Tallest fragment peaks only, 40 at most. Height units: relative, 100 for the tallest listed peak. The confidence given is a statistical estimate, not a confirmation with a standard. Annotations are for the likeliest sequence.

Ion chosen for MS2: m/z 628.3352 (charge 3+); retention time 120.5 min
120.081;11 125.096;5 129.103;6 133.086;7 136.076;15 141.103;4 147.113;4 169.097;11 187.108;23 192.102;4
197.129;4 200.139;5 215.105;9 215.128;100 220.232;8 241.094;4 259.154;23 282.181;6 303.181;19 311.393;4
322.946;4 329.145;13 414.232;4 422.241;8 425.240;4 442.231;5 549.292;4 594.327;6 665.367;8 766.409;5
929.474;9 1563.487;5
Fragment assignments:
120.081: imm(F)
129.103: y1-H2O
136.076: imm(Y)
147.113: y1
187.108: a2
215.105: b2
329.145: b3
422.241: y4
442.231: b4
594.327: y6
665.367: y7
766.409: y8
929.474: y9
Suggested sequence: DVNIITNLAYTATAGAFK
P(correct): 0.99
PTMs: none
Formula: C85H135N21O27
Theoretical neutral mass: 1881.9836 Da
Share of listed intensity explained: 35%
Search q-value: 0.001
Order taken from the database: D1-V2, I5-A9, T13-A14, G15-F17

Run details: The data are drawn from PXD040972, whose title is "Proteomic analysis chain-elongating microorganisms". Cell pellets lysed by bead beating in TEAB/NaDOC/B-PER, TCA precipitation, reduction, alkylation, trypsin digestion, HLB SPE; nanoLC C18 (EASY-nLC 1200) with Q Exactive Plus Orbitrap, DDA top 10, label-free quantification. Recorded for this sample: organism: Clostridium kluyveri-dominated enrichment culture; material: cell pellet; medium: mineral medium. Proteolysis was carried out with trypsin. Peptides were fragmented with HCD.